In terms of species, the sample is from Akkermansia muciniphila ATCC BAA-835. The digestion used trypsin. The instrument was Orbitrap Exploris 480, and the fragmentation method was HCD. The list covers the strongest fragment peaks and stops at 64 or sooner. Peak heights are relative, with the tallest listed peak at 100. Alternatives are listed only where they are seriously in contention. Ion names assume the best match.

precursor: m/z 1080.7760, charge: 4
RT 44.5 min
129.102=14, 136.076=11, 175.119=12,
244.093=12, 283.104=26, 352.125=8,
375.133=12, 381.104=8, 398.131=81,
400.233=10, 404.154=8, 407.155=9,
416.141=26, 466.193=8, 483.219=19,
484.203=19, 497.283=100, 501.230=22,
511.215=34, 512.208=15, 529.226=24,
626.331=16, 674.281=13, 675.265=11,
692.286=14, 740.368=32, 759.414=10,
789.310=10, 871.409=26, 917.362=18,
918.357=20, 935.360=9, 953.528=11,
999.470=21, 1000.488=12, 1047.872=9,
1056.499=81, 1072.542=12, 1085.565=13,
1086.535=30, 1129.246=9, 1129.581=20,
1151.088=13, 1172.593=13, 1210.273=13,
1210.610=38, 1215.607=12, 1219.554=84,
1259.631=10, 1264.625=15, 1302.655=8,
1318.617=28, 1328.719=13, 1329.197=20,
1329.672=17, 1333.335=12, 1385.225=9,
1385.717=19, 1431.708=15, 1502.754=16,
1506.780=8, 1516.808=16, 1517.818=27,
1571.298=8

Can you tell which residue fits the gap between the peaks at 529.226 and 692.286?
Here the gap is 163.060, a match for tyrosine (Y) with its residue mass of 163.063.

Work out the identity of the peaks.
175.119 -> y1 +R, 400.233 -> y4 +PGA, 497.283 -> y5 +P, 626.331 -> y6 +E, 740.368 -> y7 +N, 871.409 -> y8 +M, 999.470 -> y9 +Q, 1056.499 -> y10 +G, 1219.554 -> y11 +Y, 1318.617 -> y12 +V, 1431.708 -> y13 +L, 1502.754 -> y14 +A, 1086.535 -> y20++, 1385.225 -> y25++, 1506.780 -> y28++ +SGV, 1571.298 -> y29++ +E, 1047.872 -> y29+++, 1085.565 -> y30+++ +I, 1129.246 -> y31+++ +M, 1210.273 -> y33+++ +NE, 1264.625 -> y34+++ +Y, 416.141 -> b4, 529.226 -> b5 +L, 692.286 -> b6 +Y, 283.104 -> b3-H2O, 398.131 -> b4-H2O, 511.215 -> b5-H2O, 674.281 -> b6-H2O, 675.265 -> b6-NH3, 789.310 -> b7-NH3, 917.362 -> b8-H2O, 918.357 -> b8-NH3, 501.230 -> a5, 244.093 -> internal-NE, 375.133 -> internal-NEM, 407.155 -> internal-YNE, 136.076 -> imm Y, 1129.581 -> y31+++ iso1, 1210.610 -> y33+++ iso1, 1385.717 -> y25++ iso1

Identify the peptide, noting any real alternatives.
EGNDLYNEMIESGVINLEKPEESKVALVYGQMNEPPGAR
ID confidence: near certain, 99%